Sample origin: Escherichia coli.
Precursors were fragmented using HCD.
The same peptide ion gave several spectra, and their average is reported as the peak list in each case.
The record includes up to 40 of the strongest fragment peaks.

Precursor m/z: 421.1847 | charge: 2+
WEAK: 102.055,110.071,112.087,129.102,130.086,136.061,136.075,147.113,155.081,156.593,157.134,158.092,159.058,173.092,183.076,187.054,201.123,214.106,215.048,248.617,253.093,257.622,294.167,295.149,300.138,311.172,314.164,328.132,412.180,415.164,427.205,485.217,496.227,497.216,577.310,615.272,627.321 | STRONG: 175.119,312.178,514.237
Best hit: C[Pyro-carbamidomethyl]AISDHR
Confidence: confident, 99%
PTMs: cyclised carbamidomethylation on C1 | Monoisotopic mass: 840.3548 Da | Protein: Isoaspartyl dipeptidase (iadA, P39377) | Position in protein: 163-169 | Residues whose order the peaks leave open: C1-A2
Marked peaks: {"y1": 175.119, "y2": 312.178, "y3": 427.205, "y4": 514.237, "y4++": 257.622, "y5": 627.321, "y5++": 314.164, "b2": 215.048, "b3": 328.132, "b4": 415.164, "y1-NH3": 158.092, "y2-H2O": 294.167, "y2-NH3": 295.149, "y4-H2O": 496.227, "y4-H2O++": 248.617, "a2": 187.054, "a3": 300.138, "precursor-H2O++": 412.180, "int. IS": 201.123, "int. DH": 253.093, "imm H": 110.071, "imm R-NH3": 112.087}